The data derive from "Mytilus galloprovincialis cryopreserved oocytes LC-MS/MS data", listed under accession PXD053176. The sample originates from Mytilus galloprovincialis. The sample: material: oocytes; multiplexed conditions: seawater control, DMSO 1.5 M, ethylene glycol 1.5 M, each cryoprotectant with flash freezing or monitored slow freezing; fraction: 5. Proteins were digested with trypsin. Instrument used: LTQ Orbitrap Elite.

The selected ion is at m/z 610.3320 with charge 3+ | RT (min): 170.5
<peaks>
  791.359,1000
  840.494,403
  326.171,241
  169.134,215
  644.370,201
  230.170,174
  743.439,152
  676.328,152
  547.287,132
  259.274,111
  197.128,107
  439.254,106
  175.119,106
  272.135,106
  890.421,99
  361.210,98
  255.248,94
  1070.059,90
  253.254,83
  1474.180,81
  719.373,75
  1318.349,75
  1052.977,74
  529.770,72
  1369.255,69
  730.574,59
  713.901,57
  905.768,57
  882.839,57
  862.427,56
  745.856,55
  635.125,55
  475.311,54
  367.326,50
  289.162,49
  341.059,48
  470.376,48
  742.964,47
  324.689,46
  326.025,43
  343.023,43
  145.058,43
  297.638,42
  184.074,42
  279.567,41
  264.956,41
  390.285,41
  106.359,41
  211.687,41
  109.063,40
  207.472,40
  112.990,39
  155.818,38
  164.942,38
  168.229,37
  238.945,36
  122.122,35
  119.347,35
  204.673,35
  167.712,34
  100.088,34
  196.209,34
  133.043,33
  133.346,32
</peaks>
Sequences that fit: {"(tmt)-MWEDVVPVEIINR": "confident, 99%"}
PTMs: a TMT 6/10/11-plex tag on the N-terminus; Chemical formula: C80[13C]4H134N19[15N]O23S; Error: -0.8 ppm; Share of listed intensity explained: 58%; Neutral mass: 1827.974 Da; Residues the ladder does not order: E9-I11
Labelled peaks:
ion	m/z
int. VP-CO	169.134
y1	175.119
int. VP	197.128
intact tag	230.170
y2-NH3	272.135
y2	289.162
int. PVE	326.171
b1	361.210
int. PVEI	439.254
b2	547.287
y5	644.370
b3	676.328
y6	743.439
b4	791.359
y7	840.494
a5	862.427
b5	890.421